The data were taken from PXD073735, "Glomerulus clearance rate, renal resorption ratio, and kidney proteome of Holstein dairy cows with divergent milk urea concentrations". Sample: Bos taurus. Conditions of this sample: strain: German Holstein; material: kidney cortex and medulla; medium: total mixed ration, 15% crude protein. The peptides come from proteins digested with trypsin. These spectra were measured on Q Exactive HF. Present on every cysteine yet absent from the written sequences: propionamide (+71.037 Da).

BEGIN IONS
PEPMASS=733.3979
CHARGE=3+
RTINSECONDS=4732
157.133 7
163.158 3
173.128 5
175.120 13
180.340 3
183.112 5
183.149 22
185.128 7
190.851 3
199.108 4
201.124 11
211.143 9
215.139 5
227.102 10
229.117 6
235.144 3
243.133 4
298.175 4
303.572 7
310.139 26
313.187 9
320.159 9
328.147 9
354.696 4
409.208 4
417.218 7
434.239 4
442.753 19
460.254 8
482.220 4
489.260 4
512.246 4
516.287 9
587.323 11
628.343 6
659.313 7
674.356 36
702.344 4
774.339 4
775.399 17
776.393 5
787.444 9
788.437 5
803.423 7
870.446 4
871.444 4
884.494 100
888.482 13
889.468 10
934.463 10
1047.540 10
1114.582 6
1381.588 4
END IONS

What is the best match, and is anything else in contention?
IAQFLSDIPETVPLSAVNRQ
Match probability: 99%

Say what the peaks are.
417.22 y3; 516.29 y4; 587.32 y5; 674.36 y6; 787.44 y7; 884.49 y8; 442.75 y8++; 185.13 b2; 313.19 b3; 460.25 b4; 775.40 b7; 888.48 b8; 1114.58 b10; 434.24 y8-NH3++; 871.44 b8-NH3; 157.13 a2; 173.13 int(LS-CO); 183.11 int(LS-H2O); 183.15 int(IP-CO); 199.11 int(PE-CO); 201.12 int(LS); 211.14 int(IP); 227.10 int(PE); 229.12 int(DI); 298.18 int(TVP); 310.14 int(PET-H2O); 328.15 int(PET)

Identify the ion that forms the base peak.
The peak at m/z 884.494 is the ion y8, which here means the last 8 residues (PLSAVNRQ), charge 1+.

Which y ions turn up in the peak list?
y3, y4, y5, y6, y7 and y8.